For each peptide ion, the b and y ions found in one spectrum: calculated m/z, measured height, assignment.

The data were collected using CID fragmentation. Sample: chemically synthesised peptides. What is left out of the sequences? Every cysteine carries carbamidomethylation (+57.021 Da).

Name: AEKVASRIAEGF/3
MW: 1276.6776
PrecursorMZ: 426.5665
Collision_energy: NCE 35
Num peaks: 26
166.086 14 y(1)
201.087 2 b(2)
223.108 13 y(2)
250.147 1 b(5)++
293.663 1 b(6)++
329.182 1 b(3)
346.690 1 y(6)++
352.150 3 y(3)
371.714 5 b(7)++
390.206 1 y(7)++
428.250 1 b(4)
428.256 1 b(8)++
463.775 19 b(9)++
499.287 1 b(5)
528.296 54 b(10)++
536.271 1 y(5)
539.306 5 y(10)++
556.807 100 b(11)++
586.320 1 b(6)
603.828 1 y(11)++
692.373 1 y(6)
742.421 1 b(7)
779.405 1 y(7)
850.442 1 y(8)
855.505 1 b(8)
949.510 1 y(9)

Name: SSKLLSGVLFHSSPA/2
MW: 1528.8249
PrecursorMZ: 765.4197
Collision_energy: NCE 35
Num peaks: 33
274.140 5 y(3)
303.166 5 b(3)
337.198 3 b(7)++
361.172 4 y(4)
416.250 28 b(4)
429.229 1 y(8)++
443.274 3 b(9)++
498.231 39 y(5)
501.256 13 y(10)++
529.334 45 b(5)
585.338 30 b(11)++
614.340 8 y(12)++
616.366 37 b(6)
628.854 17 b(12)++
645.299 49 y(6)
672.370 84 b(13)++
673.388 23 b(7)
678.388 19 y(13)++
720.896 60 b(14)++
721.904 78 y(14)++
758.383 16 y(7)
772.456 16 b(8)
857.452 17 y(8)
885.540 38 b(9)
914.473 55 y(9)
1001.505 100 y(10)
1032.609 33 b(10)
1114.589 50 y(11)
1169.668 27 b(11)
1227.673 21 y(12)
1256.700 16 b(12)
1343.732 84 b(13)
1355.768 2 y(13)

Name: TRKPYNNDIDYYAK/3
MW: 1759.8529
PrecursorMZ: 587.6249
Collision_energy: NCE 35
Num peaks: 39
191.110 1 y(3)++
193.629 1 b(3)++
218.150 13 y(2)
242.156 2 b(4)++
258.156 14 b(2)
272.642 1 y(4)++
323.687 5 b(5)++
330.155 1 y(5)++
381.213 22 y(3)
386.251 12 b(3)
437.730 16 b(7)++
444.211 1 y(7)++
483.304 6 b(4)
495.244 48 b(8)++
501.232 2 y(8)++
544.277 95 y(4)
551.786 18 b(9)++
558.254 4 y(9)++
639.786 1 y(10)++
646.367 17 b(5)
659.304 79 y(5)
690.831 41 b(11)++
752.359 8 y(12)++
760.410 11 b(6)
772.362 100 b(12)++
772.388 100 y(6)
807.881 20 b(13)++
830.410 2 y(13)++
874.453 3 b(7)
887.415 37 y(7)
989.480 5 b(8)
1001.457 19 y(8)
1102.564 2 b(9)
1115.500 6 y(9)
1217.591 2 b(10)
1278.564 1 y(10)
1375.616 1 y(11)
1380.654 1 b(11)
1503.711 1 y(12)

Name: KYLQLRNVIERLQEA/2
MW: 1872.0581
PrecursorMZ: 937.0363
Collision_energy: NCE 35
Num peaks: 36
292.166 1 b(2)
347.156 1 y(3)
405.250 2 b(3)
458.772 1 b(7)++
460.240 1 y(4)
479.272 1 y(8)++
508.306 1 b(8)++
533.308 1 b(4)
536.293 1 y(9)++
564.848 2 b(9)++
614.344 1 y(10)++
616.341 24 y(5)
629.369 4 b(10)++
646.392 2 b(5)
670.886 1 y(11)++
707.420 19 b(11)++
745.384 6 y(6)
763.962 9 b(12)++
791.457 4 y(13)++
802.493 9 b(6)
858.468 9 y(7)
872.989 9 y(14)++
892.513 100 b(14)++
916.536 14 b(7)
957.536 7 y(8)
1015.605 7 b(8)
1071.579 16 y(9)
1128.689 8 b(9)
1227.680 2 y(10)
1257.731 30 b(10)
1340.765 1 y(11)
1413.833 1 b(11)
1468.823 1 y(12)
1526.917 1 b(12)
1581.907 1 y(13)
1654.975 1 b(13)

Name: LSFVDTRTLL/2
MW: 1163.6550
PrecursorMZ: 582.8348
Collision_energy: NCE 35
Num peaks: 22
201.123 4 b(2)
245.186 14 y(2)
346.234 4 y(3)
348.192 11 b(3)
409.243 2 y(7)++
410.222 1 b(7)++
447.260 22 b(4)
460.745 28 b(8)++
482.777 44 y(8)++
502.335 11 y(4)
517.287 100 b(9)++
526.293 11 y(9)++
562.287 11 b(5)
603.382 17 y(5)
663.335 3 b(6)
718.409 59 y(6)
817.478 26 y(7)
819.436 15 b(7)
920.484 31 b(8)
964.546 24 y(8)
1033.568 23 b(9)
1051.578 5 y(9)